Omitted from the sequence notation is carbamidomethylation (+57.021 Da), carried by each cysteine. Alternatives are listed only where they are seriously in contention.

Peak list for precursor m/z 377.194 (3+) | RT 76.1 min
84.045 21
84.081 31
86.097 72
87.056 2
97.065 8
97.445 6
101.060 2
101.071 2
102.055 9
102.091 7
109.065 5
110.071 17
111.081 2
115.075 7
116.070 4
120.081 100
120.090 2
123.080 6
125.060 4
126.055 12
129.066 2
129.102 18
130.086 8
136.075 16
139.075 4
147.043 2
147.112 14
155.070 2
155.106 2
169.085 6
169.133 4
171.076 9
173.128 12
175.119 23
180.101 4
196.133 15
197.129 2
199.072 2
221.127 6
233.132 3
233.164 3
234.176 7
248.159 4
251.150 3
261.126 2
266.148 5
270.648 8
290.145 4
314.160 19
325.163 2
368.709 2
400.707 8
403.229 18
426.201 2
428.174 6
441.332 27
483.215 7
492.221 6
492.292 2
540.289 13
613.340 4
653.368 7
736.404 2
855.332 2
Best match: ESLM[Oxidation]LHLDR (almost certain)
Calculated mass: 1128.5597 Da; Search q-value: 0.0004; From protein: Signal-induced proliferation-associated 1-like protein 1 (Sipa1l1, Q8C0T5); Residues: 468-476; Taxon: Mus musculus; Measured neutral mass: 1128.560 Da; Order taken from the database: E1-L3
Peak labels: 175.119 [y(1)] | 290.145 [y(2)] | 403.229 [y(3)] | 540.289 [y(4)] | 270.648 [y(4)²⁺] | 653.368 [y(5)] | 400.707 [y(6)²⁺] | 736.404 [y(6)-CH4SO] | 368.709 [y(6)-CH4SO²⁺] | 199.072 [b(2)-H2O] | 102.055 [a(1)] | 84.045 [imm E-H2O] | 86.097 [imm L/I] | 110.071 [imm H]

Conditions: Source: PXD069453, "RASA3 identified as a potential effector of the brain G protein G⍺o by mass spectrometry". organism=Mus musculus. The sample was digested using trypsin. Acquired on Q Exactive Plus with HCD.